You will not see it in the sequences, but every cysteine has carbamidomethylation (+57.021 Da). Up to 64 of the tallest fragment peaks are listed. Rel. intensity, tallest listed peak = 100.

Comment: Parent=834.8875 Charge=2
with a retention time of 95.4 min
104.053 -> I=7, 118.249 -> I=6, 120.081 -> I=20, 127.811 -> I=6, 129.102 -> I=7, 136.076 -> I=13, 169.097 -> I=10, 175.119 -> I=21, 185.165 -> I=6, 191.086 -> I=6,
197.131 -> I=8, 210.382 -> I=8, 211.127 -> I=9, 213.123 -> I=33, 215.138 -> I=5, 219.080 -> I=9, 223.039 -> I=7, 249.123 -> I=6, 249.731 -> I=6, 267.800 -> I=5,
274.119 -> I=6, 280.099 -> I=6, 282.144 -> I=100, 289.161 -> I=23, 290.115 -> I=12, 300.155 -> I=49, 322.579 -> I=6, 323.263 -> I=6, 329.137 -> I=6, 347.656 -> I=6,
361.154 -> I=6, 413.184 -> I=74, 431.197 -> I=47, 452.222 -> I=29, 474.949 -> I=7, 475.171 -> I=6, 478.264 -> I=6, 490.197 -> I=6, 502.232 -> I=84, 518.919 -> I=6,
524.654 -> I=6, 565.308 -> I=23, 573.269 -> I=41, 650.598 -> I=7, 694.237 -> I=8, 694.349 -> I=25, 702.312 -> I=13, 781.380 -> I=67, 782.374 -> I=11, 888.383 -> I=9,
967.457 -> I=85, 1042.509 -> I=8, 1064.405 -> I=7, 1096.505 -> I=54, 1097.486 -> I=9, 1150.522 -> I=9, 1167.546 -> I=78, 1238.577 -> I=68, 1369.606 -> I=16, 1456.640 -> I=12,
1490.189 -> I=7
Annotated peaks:
- 175.119: y(1)
- 289.161: y(2)
- 452.222: y(3)
- 565.308: y(4)
- 694.349: y(5)
- 781.380: y(6)
- 967.457: y(7)
- 1096.505: y(8)
- 1167.546: y(9)
- 1238.577: y(10)
- 1369.606: y(11)
- 1456.640: y(12)
- 213.123: b(2)
- 300.155: b(3)
- 431.197: b(4)
- 502.232: b(5)
- 573.269: b(6)
- 702.312: b(7)
- 888.383: b(8)
- 1150.522: y(9)-17
- 282.144: b(3)-18
- 413.184: b(4)-18
- 191.086: SM-28 internal
- 219.080: SM internal
- 274.119: WS internal
- 290.115: SMA internal
- 361.154: SMAA internal
- 104.053: immonium M
- 136.076: immonium Y
Suggested sequence: (ac)-AVSMAAEWSELYNR
Confidence: 99%
PTMs: acetylation on the N-terminus; Precursor neutral mass: 1667.760 Da; Stretches of unproven order: A1-V2

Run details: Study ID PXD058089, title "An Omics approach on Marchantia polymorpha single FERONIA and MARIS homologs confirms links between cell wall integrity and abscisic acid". Sample: Marchantia polymorpha. The sample: run type: fraction series; material: thallus with rhizoids; pooled conditions: Tak-1, Tak-2, Mpfer-1, Mpmri-1; extract: strong cation exchange fractionation; fraction: SCX fraction 5. Proteins were subjected to digestion with trypsin. Fragmentation: HCD; instrument: Q Exactive Plus.